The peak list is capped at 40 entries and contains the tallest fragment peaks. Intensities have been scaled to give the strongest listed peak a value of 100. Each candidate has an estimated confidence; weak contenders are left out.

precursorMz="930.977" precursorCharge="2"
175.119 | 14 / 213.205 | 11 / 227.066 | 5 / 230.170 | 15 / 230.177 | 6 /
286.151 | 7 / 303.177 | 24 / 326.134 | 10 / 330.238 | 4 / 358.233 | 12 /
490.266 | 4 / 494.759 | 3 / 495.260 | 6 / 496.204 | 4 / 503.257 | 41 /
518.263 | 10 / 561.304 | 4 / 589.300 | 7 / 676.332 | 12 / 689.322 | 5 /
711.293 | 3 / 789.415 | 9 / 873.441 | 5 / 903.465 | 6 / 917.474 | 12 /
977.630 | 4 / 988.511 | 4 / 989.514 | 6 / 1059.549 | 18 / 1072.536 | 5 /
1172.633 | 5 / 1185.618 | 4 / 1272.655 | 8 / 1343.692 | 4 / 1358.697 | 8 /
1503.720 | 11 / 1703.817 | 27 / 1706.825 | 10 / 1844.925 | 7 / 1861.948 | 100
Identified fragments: 503.257: y4 | 303.177: y2 | 1059.549: b8 | 230.170: cleaved tag | 175.119: y1 | 676.332: b4 | 917.474: b6 | 358.233: b1 | 1503.720: y14 | 518.263: b2 | 789.415: b5 | 1358.697: b11 | 1272.655: y12 | 589.300: b3 | 286.151: y2-NH3 | 1072.536: y10 | 873.441: y8 | 1172.633: b9 | 689.322: y6 | 1343.692: y13 | 490.266: a2 | 330.238: a1 | 988.511: b7 | 1185.618: y11 | 561.304: a3
Top candidate: [TMT6plex]-QC[Carbamidomethyl]ASLQAAIADAEQR
Conf.: confident, 99%
Molecular formula: C73[13C]4H130N23[15N]O27S
Calculated mass: 1859.9363 Da
Explained intensity: 55%
Backbone bonds with an ion: 12 of 14
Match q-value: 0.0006
Source protein: Keratin, type II cytoskeletal 6C (KRT6C, P48668)
Taxon: Homo sapiens
Residues the ladder does not order: A10-D11, A12-E13

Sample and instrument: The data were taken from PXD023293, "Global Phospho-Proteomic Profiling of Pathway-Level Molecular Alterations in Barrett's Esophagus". The material is from Homo sapiens. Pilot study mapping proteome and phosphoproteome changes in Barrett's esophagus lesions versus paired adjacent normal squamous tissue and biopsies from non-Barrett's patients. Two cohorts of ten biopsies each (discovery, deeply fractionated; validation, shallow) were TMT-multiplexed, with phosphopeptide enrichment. Sample details: material: esophageal biopsy; multiplexed: Barrett's esophagus, paired adjacent normal and non-Barrett's control biopsies. The peptides result from digestion with trypsin. The instrument was Q Exactive HF-X. Fragment peaks have been charge-reduced to 1+ wherever their charge could be determined.